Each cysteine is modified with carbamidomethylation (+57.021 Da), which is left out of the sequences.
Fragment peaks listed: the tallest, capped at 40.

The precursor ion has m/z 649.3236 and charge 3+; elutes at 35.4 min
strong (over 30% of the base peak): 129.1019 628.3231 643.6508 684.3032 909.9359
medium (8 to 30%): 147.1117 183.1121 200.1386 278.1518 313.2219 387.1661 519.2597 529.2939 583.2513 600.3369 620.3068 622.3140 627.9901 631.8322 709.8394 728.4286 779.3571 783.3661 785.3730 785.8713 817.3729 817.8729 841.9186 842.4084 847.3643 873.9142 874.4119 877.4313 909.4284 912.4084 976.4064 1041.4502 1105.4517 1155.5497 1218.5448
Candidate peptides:
#1 KAISEAKLEEYTGTM(ox)MK	95%
#2 KAISEAKLEEYTGTMM(ox)K	5%
The site of the modification is ambiguous.
Modified residues: oxidation on M15
Formula: C83H140N20O29S2
Calculated monoisotopic mass: 1944.9537 Da
Backbone bonds with an ion: 13 of 16
Organism: Homo sapiens
Observed mass: 1944.949 Da
Order taken from the database: S4-E5, G13-M15
Identified fragments for the first candidate:
mz,ion
129.1019,y1-H2O
909.9359,y16^2 isotope
628.3231,precursor-CH4SO^3 isotope
643.6508,precursor-NH3^3
684.3032,y6
874.4119,y15^2 isotope
817.8729,y14^2 isotope
909.4284,y16^2
873.9142,y15^2
847.3643,y7
583.2513,y5
1105.4517,y9
627.9901,precursor-CH4SO^3
976.4064,y8
200.1386,b2
600.3369,b6
817.3729,y14^2
877.4313,y16-CH4SO^2
183.1121,b2-NH3
783.3661,y7-CH4SO
1041.4502,y9-CH4SO
728.4286,b7
529.2939,b5
785.8713,y14-CH4SO^2 isotope
147.1117,y1
620.3068,y6-CH4SO
841.9186,y15-CH4SO^2
912.4084,y8-CH4SO
519.2597,y5-CH4SO
631.8322,b11^2
785.3730,y14-CH4SO^2
278.1518,y2
313.2219,b3

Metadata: The sample material stems from Homo sapiens. Protease used: trypsin. The fragments were produced by HCD.